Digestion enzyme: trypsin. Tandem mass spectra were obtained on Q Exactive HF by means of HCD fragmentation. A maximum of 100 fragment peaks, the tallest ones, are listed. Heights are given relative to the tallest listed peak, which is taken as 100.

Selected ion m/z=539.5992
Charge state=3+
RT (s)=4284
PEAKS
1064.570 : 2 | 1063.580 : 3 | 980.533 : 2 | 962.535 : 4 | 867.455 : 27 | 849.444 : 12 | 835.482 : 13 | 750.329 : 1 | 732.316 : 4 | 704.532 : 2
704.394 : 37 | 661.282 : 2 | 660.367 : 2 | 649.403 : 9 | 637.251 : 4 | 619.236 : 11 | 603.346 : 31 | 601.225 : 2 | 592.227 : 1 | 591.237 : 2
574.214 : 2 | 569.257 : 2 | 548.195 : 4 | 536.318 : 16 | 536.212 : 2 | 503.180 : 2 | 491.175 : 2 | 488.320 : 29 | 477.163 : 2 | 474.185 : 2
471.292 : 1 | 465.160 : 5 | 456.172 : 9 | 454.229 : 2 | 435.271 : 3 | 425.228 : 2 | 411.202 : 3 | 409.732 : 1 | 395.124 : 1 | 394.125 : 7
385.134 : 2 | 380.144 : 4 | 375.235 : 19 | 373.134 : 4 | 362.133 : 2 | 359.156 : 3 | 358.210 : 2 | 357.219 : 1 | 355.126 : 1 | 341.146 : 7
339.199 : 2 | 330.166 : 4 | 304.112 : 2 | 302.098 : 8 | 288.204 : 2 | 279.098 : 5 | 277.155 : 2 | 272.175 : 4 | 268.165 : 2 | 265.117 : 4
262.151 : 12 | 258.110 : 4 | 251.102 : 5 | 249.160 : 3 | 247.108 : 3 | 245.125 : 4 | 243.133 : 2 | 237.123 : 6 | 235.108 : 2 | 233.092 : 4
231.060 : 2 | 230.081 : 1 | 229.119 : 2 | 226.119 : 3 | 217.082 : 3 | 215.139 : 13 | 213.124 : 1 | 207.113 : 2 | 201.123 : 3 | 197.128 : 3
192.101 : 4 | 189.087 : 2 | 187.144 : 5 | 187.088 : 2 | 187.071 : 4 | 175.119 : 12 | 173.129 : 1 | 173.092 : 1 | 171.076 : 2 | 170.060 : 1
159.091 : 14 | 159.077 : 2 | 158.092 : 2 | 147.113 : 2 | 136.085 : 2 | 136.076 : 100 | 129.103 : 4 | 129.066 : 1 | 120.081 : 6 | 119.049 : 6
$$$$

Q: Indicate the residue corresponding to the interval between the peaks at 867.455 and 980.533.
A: For a gap of 113.078, the match is leucine or isoleucine (L/I), with residue mass 113.084.

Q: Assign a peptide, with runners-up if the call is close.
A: YDDAATIYTDLISR - near certain

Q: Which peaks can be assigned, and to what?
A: 136.076 [imm Y], 704.394 [y6], 603.346 [y5], 488.320 [y4], 867.455 [y7], 375.235 [y3], 215.139 [internal TI], 849.444 [y7-H2O], 175.119 [y1], 262.151 [y2], 619.236 [b6-H2O], 302.098 [internal DDA], 394.125 [b3], 237.123 [internal YT-CO], 251.102 [a2], 465.160 [b4], 279.098 [b2], 187.144 [internal TI-CO], 187.071 [internal DA], 962.535 [y8-H2O], 258.110 [internal DAA], 380.144 [internal YTD], 265.117 [internal YT], 732.316 [b7-H2O], 373.134 [internal DDAA], 245.125 [y2-NH3], 637.251 [b6], 330.166 [internal TDL], 197.128 [internal TI-H2O], 1063.580 [y9-H2O], 249.160 [internal IY-CO], 359.156 [internal DAAT], 247.108 [internal YT-H2O], 201.123 [internal IS], 217.082 [internal TD], 425.228 [y7-H2O 2+], 231.060 [internal DD], 362.133 [internal YTD-H2O], 980.533 [y8], 358.210 [y3-NH3], 159.077 [internal DA-CO], 229.119 [internal DL], 189.087 [internal TD-CO], 1064.570 [y9-NH3], 158.092 [y1-NH3], 277.155 [internal IY], 173.129 [internal IS-CO], 173.092 [internal AT], 471.292 [y4-NH3], 750.329 [b7]
Likely also present: EIWITFIR (2+, m/z 539.31): 243.133 [b2], 288.204 [y2], 435.271 [y3], 536.318 [y4], 649.403 [y5], 835.482 [y6]